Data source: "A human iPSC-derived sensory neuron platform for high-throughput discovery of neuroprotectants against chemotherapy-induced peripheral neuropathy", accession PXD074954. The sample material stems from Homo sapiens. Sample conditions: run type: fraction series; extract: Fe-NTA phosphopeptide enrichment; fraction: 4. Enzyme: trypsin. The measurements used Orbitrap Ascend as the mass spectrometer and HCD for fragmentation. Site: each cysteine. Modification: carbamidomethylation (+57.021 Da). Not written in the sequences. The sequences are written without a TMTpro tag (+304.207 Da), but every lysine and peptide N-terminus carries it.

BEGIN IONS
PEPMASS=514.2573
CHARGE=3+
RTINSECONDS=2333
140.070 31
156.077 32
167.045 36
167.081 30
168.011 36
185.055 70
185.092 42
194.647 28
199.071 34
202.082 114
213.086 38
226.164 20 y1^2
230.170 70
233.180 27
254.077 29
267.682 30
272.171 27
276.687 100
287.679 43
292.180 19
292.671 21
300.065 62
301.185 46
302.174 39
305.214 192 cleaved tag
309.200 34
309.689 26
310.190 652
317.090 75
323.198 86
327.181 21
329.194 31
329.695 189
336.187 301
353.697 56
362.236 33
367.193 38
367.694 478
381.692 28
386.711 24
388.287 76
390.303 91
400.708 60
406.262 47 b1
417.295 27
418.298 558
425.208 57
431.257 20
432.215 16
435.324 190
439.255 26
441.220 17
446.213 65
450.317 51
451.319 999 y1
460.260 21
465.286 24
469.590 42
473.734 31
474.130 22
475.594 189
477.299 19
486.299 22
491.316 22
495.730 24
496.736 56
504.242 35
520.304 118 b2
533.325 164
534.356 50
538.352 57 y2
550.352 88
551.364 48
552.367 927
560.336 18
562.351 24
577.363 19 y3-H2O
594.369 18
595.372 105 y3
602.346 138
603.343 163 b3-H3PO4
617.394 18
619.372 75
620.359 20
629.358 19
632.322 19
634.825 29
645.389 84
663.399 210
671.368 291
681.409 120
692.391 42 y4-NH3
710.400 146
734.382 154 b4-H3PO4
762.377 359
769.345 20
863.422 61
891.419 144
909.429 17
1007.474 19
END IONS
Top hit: TNT(ph)MNGSK
Posterior probability: 0.80
Measured neutral mass: 1539.750 Da